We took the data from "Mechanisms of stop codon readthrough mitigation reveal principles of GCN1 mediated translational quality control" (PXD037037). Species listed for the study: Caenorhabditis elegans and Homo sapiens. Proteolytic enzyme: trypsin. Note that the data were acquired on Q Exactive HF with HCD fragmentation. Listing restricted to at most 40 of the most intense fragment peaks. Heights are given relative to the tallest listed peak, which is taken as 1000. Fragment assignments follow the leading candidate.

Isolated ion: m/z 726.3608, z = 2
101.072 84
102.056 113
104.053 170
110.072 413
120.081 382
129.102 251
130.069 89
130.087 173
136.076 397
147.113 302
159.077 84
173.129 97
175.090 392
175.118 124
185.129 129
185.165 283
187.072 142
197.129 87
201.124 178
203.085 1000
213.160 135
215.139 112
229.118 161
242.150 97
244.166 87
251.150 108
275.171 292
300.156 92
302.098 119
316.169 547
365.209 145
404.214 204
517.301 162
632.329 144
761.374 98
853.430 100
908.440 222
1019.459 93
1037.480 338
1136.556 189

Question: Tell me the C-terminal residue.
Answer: K = lysine.

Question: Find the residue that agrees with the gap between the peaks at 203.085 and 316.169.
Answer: They sit 113.084 apart, and that matches leucine or isoleucine (L/I) (residue mass 113.084).

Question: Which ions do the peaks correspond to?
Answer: 147.11 -> y1, 275.17 -> y3, 404.21 -> y4, 517.30 -> y5, 632.33 -> y6, 761.37 -> y7, 908.44 -> y8, 1037.48 -> y9, 1136.56 -> y10, 203.09 -> b2, 316.17 -> b3, 129.10 -> y1-H2O, 130.09 -> y1-NH3, 201.12 -> y2-NH3, 1019.46 -> y9-H2O, 175.09 -> a2, 159.08 -> int EG-CO, 185.13 -> int AL, 185.17 -> int LV-CO, 187.07 -> int EG, 213.16 -> int LV, 229.12 -> int VE, 300.16 -> int IEG, 102.06 -> imm. E, 104.05 -> imm. M, 120.08 -> imm. F

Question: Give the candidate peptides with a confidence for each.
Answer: MALVEFEDIEGAK
Confidence in the match: almost certain
Lower-ranked matches: none close

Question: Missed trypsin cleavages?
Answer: No site was missed.

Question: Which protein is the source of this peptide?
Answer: RRM domain-containing protein (hrpl-1, Q95QR5, Caenorhabditis elegans), residues 69 to 81.